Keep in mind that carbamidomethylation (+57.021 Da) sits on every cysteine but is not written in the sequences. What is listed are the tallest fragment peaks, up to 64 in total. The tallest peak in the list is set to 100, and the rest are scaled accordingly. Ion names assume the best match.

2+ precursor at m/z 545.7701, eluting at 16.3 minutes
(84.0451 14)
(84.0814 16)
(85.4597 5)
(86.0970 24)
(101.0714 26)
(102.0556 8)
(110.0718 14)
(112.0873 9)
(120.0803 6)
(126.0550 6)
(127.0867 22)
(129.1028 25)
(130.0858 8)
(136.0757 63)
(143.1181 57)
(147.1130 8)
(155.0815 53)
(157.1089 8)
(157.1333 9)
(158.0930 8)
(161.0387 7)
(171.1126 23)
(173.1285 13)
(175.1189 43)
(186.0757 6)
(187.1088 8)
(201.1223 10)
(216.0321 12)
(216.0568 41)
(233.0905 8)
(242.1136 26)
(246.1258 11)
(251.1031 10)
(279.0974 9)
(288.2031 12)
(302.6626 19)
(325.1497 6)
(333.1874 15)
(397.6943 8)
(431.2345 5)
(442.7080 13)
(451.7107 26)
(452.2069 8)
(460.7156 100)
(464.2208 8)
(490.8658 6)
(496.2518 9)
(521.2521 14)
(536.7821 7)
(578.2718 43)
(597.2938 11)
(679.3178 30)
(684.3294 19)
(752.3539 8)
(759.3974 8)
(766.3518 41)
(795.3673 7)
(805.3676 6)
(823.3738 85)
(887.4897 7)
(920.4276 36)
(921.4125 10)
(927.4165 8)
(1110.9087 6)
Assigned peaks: 175.12 = y1, 333.19 = y3, 521.25 = y5, 578.27 = y6, 679.32 = y7, 766.35 = y8, 823.37 = y9, 920.43 = y10, 460.72 = y10²⁺, 171.11 = b2, 157.11 = y1-H2O, 158.09 = y1-NH3, 805.37 = y9-H2O, 451.71 = y10-H2O²⁺, 452.21 = y10-NH3²⁺, 143.12 = a2, 127.09 = internal PG-CO, 155.08 = internal PG, 242.11 = internal PGS, 112.09 = R-NH3 immonium
Top hit: AVPGSTGGMGTR
Estimated probability: 99%
Molecular formula: C43H75N15O16S
Mass error: +1.8 ppm
Explained intensity: 55%
Cleavages seen: 8 of 11
From protein: Coatomer subunit gamma (EmuJ_000129600, A0A087VZ69)
Protein positions: 636-647
Protein's organism: Echinococcus multilocularis
Specificity: one end was not made by the enzyme
Residues whose order the peaks leave open: A1-V2, G8-M9, G10-T11

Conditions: The sample material stems from Echinococcus multilocularis. Sample conditions: material: metacestode vesicle tissue; method: nanoLC C18, Q Exactive, data-dependent label-free. For digestion, trypsin was used. Fragmentation was done with HCD.